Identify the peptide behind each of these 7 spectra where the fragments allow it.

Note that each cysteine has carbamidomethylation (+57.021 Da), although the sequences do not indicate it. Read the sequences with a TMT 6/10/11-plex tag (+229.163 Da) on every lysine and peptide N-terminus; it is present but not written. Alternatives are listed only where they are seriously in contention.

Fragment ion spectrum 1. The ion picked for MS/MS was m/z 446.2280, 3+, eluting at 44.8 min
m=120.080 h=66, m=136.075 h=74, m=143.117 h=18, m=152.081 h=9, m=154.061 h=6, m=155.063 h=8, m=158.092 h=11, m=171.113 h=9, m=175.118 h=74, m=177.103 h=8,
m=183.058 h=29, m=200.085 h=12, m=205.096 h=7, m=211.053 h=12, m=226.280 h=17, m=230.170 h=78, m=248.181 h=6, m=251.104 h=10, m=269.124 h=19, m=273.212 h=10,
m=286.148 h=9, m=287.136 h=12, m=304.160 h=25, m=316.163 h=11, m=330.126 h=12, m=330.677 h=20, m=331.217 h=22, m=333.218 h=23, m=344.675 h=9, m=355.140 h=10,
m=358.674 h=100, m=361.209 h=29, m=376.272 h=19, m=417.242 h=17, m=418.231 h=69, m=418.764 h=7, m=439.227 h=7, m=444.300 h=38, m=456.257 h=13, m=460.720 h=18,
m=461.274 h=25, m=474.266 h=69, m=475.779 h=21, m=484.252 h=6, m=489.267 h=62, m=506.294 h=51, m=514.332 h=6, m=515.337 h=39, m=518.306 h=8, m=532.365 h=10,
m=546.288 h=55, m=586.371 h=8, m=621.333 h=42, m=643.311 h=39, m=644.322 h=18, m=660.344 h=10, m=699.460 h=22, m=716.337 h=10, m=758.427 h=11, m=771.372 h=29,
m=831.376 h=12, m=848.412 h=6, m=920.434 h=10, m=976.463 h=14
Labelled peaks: no assignments
Proposed peptides: no confident match

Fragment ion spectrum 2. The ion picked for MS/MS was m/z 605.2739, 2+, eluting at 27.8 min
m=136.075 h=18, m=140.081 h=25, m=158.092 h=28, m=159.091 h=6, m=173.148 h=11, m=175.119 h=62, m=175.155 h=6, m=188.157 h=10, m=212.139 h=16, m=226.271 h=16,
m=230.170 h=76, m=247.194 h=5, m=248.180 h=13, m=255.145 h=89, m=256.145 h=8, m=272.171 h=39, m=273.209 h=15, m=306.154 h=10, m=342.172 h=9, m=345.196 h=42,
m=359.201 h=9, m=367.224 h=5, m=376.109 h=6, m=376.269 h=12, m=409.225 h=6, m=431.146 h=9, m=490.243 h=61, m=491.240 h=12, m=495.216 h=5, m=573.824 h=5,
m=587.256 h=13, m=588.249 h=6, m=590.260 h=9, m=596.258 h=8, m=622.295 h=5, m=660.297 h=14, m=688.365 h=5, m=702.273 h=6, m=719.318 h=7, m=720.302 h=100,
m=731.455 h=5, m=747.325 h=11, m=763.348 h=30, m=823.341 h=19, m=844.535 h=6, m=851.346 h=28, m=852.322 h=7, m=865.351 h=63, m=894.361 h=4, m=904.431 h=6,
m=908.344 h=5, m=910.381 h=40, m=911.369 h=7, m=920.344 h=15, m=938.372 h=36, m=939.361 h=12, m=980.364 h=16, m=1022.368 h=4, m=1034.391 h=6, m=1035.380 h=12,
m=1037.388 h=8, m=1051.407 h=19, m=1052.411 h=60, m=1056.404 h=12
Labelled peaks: 175.119 is y_1 +R | 272.171 is y_2 +P | 359.201 is y_3 +S | 490.243 is y_4 +M | 587.256 is y_5 +D[Dehydrated] | 865.351 is y_7 +YD | 345.196 is b_1 +D | 720.302 is b_4 +YDD[Dehydrated] | 851.346 is b_5 +M | 938.372 is b_6 +S | 158.092 is y_1-NH3 | 255.145 is y_2-NH3 | 910.381 is a_6 | 136.075 is imm Y | 230.170 is intact tag
Proposed peptides:
- DYDD[Dehydrated]MSPR - 0.80
- DYD[Dehydrated]DMSPR - 0.05
Taxon: Homo sapiens

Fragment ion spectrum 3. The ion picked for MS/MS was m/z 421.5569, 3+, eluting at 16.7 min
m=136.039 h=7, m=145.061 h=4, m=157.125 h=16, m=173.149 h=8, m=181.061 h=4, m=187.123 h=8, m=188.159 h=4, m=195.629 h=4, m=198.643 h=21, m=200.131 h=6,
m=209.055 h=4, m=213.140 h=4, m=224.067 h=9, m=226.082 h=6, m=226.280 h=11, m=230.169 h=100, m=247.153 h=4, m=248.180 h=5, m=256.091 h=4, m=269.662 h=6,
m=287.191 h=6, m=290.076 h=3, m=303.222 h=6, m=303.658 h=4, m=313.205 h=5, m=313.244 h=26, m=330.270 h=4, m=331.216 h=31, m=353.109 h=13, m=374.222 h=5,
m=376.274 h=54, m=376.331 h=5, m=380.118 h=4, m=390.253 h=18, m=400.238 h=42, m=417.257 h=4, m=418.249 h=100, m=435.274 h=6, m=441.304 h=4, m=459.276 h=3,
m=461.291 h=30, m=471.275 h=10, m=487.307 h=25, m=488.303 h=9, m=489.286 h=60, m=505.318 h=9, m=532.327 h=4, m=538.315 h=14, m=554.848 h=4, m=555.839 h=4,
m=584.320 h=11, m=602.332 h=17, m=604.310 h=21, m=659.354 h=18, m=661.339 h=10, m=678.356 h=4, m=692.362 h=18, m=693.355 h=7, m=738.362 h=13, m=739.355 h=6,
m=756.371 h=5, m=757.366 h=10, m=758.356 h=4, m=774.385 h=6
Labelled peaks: 376.274 is y_1 +K | 505.318 is y_2 +E | 602.332 is y_3 +N[Ammonia-loss] | 659.354 is y_4 +G | 774.385 is y_5 +D | 331.216 is b_1 +T | 418.249 is b_2 +S | 489.286 is b_3 +A | 604.310 is b_4 +D | 661.339 is b_5 +G | 758.356 is b_6 +N[Ammonia-loss] | 487.307 is y_2-H2O | 584.320 is y_3-H2O | 756.371 is y_5-H2O | 400.238 is b_2-H2O | 471.275 is b_3-H2O | 303.222 is a_1 | 390.253 is a_2 | 461.291 is a_3 | 230.169 is intact tag
Proposed peptides:
- TSADGN[Ammonia-loss]EK - 0.90
Elemental formula: C47[13C]8H89N11[15N]2O20 | Error: -5.3 ppm | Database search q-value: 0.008 | Taxon: Homo sapiens | Order not shown by the fragments: none

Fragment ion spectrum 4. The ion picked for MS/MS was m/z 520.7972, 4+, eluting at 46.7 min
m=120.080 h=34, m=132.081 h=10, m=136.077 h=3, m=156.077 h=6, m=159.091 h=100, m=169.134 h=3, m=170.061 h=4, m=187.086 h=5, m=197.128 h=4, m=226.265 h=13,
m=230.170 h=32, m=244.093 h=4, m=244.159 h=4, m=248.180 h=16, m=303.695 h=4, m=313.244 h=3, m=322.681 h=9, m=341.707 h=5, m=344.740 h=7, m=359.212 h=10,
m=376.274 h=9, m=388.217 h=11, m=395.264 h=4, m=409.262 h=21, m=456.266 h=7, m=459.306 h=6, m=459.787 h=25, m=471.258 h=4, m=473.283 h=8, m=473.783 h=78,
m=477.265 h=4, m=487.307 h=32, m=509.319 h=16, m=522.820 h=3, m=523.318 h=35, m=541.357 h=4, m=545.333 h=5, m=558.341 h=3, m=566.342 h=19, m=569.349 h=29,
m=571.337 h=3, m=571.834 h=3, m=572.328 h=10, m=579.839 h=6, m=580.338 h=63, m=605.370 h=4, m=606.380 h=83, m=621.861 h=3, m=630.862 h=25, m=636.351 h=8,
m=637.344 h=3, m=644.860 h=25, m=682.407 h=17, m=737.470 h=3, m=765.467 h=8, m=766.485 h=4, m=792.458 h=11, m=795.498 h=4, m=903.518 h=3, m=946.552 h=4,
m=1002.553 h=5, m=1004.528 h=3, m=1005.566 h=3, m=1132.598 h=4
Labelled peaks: 376.274 is y_1 +K | 606.380 is y_3 +FT[Dehydrated] | 303.695 is y_3++ | 792.458 is y_4 +W | 344.740 is b_2++ +TK | 409.262 is b_3++ +E | 946.552 is b_4 +E | 473.783 is b_4++ | 523.318 is b_5++ +V | 580.338 is b_6++ +N | 644.860 is b_7++ +E | 388.217 is y_4-NH3++ | 571.337 is b_6-H2O++ | 636.351 is b_7-NH3++ | 244.093 is int(NE) | 487.307 is int(KE) | 120.080 is imm F | 159.091 is imm W | 230.170 is intact tag | 571.834 is b_6-H2O++ iso1
Proposed peptides:
- TKEEVNEWFT[Dehydrated]K - 0.90
Elemental formula: C88[13C]12H153N18[15N]3O26 | Error: -0.6 ppm | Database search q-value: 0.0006 | Taxon: Homo sapiens | Order not shown by the fragments: T1-K2, F9-T10

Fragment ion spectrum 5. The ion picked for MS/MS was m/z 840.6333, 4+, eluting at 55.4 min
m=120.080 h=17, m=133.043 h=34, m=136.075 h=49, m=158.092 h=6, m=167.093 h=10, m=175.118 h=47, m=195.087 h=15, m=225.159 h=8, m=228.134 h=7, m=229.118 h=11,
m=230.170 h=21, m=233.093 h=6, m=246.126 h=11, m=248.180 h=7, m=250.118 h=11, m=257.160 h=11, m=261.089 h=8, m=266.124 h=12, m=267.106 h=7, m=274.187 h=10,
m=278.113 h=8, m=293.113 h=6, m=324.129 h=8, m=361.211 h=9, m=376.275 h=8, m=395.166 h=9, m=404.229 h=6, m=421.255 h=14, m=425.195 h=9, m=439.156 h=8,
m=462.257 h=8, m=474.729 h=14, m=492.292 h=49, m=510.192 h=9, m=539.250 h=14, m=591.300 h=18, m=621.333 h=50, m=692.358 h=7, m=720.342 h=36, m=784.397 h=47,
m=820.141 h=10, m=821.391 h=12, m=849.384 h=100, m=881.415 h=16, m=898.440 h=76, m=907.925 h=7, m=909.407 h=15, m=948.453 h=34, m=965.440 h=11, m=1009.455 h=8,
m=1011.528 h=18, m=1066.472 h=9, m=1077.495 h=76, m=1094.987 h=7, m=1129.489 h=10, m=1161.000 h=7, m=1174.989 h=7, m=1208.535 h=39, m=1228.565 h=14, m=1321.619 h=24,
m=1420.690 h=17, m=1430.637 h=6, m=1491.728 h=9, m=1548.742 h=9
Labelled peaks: 175.118 is y_1 +R | 274.187 is y_2 +V | 421.255 is y_3 +F | 492.292 is y_4 +A | 621.333 is y_5 +E | 784.397 is y_6 +Y | 898.440 is y_7 +N | 1011.528 is y_8 +I | 1228.565 is y_10 +GC | 1430.637 is y_12 +SN[Deamidated] | 361.211 is b_1 +M | 462.257 is b_2 +T | 591.300 is b_3 +E | 720.342 is b_4 +E | 849.384 is b_5 +E | 948.453 is b_6 +V | 1077.495 is b_7 +E | 1208.535 is b_8 +M | 1321.619 is b_9 +L | 1420.690 is b_10 +V | 1491.728 is b_11 +A | 1548.742 is b_12 +G | 907.925 is b_14++ +HE | 965.440 is b_15++ +D | 1066.472 is b_17++ +SN[Deamidated] | 1094.987 is b_18++ +G | 1174.989 is b_19++ +C | 158.092 is y_1-NH3 | 257.160 is y_2-NH3 | 404.229 is y_3-NH3 | 881.415 is y_7-NH3 | 821.391 is a_5 | 167.093 is int(GH-CO) | 195.087 is int(GH) | 228.134 is int(IN) | 229.118 is int(EV) | 233.093 is int(EM-CO) | 250.118 is int(NY-CO) | 261.089 is int(EM) | 266.124 is int(AGH) | 278.113 is int(NY) | 293.113 is int(YE) | 324.129 is int(GHE) | 395.166 is int(AGHE) | 439.156 is int(GHED) | 120.080 is imm F | 133.043 is imm C(cam) | 136.075 is imm Y | 230.170 is intact tag
Proposed peptides:
- MTEEEVEMLVAGHEDSN[Deamidated]GCINYEAFVR - 0.95
Elemental formula: C139[13C]4H220N35[15N]O51S3 | Error: +1.4 ppm | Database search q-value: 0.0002 | Taxon: Homo sapiens | Order not shown by the fragments: H13-E14, S16-N17

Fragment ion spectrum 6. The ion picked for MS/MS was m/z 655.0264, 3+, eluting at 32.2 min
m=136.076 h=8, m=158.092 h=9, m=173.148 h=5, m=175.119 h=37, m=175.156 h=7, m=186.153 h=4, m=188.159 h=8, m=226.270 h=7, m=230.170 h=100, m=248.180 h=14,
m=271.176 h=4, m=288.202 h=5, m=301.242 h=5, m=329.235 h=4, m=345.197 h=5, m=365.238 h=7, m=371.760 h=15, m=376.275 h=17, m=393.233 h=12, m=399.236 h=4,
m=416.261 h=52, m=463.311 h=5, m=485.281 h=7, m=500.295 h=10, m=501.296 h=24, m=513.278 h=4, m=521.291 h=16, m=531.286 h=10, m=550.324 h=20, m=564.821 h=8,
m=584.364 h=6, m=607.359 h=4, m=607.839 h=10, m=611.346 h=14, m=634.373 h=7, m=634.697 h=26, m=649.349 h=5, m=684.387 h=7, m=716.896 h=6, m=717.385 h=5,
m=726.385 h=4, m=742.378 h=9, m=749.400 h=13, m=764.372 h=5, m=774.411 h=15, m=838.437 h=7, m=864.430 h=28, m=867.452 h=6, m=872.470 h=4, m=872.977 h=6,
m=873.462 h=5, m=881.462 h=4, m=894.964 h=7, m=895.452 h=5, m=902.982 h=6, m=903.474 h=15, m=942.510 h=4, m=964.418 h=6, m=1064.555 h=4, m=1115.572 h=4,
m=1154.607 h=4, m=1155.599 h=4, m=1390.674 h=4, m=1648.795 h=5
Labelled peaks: 175.119 is y_1 +R | 288.202 is y_2 +I | 416.261 is y_3 +Q | 531.286 is y_4 +N[Deamidated] | 742.378 is y_6 +PN | 550.324 is y_7++ +K | 607.839 is y_8++ +D | 393.233 is b_1 +Y | 521.291 is b_2 +Q | 634.373 is b_3 +I | 749.400 is b_4 +D | 864.430 is b_5 +D | 611.346 is b_6++ +K | 716.896 is b_8++ +PN | 774.411 is b_9++ +N[Deamidated] | 838.437 is b_10++ +Q | 158.092 is y_1-NH3 | 271.176 is y_2-NH3 | 399.236 is y_3-NH3 | 513.278 is y_4-H2O | 365.238 is a_1 | 649.349 is parent-NH3+++ | 684.387 is int(DKPN) | 136.076 is imm Y | 230.170 is intact tag
Proposed peptides:
- YQIDDKPNN[Deamidated]QIR - 0.98
Elemental formula: C80[13C]8H141N21[15N]2O27 | Error: -0.1 ppm | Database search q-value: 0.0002 | Taxon: Homo sapiens | Order not shown by the fragments: P7-N8

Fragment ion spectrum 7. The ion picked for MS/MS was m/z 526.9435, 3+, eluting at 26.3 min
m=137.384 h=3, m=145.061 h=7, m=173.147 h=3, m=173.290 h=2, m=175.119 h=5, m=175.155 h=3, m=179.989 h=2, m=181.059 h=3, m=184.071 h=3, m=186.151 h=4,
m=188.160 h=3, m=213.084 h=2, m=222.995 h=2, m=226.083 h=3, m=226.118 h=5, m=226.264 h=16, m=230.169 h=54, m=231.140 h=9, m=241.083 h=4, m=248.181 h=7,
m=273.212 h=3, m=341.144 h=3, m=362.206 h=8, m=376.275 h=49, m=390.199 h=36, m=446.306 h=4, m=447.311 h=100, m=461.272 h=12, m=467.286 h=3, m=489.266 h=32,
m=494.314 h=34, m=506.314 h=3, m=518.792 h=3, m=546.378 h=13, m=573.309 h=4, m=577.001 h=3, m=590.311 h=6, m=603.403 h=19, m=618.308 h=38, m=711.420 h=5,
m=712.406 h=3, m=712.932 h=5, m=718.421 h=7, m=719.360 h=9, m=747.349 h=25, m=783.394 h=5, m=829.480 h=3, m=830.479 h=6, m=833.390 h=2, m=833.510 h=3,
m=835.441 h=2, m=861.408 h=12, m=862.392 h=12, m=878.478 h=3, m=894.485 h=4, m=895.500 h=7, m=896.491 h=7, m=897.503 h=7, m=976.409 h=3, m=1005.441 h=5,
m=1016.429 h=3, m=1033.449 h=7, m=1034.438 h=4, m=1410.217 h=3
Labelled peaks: 376.275 is y_1 +K | 447.311 is y_2 +A | 546.378 is y_3 +V | 603.403 is y_4 +G | 718.421 is y_5 +N[Deamidated] | 390.199 is b_1 +C | 489.266 is b_2 +V | 618.308 is b_3 +E | 747.349 is b_4 +E | 861.408 is b_5 +N | 976.409 is b_6 +N[Deamidated] | 1033.449 is b_7 +G | 1016.429 is b_7-NH3 | 362.206 is a_1 | 461.272 is a_2 | 590.311 is a_3 | 719.360 is a_4 | 1005.441 is a_7 | 230.169 is intact tag
Proposed peptides:
- CVEENN[Deamidated]GVAK - 0.95
Elemental formula: C60[13C]8H113N15[15N]2O23S | Error: -2.4 ppm | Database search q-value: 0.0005 | Taxon: Homo sapiens | Order not shown by the fragments: none

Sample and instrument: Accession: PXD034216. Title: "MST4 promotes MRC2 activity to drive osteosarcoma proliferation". The biological source of the sample is Homo sapiens. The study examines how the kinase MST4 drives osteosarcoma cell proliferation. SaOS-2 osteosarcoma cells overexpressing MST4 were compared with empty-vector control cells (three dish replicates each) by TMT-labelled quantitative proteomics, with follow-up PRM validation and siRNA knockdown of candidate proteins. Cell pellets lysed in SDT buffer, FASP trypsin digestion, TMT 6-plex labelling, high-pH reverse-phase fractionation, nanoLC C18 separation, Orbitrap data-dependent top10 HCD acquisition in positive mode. Sample details: strain: SaOS-2; material: osteosarcoma cells; tmt mix: MST4 overexpression and empty vector control, three replicates each. Protein digestion was performed with trypsin. Acquisition: HCD on Orbitrap Fusion.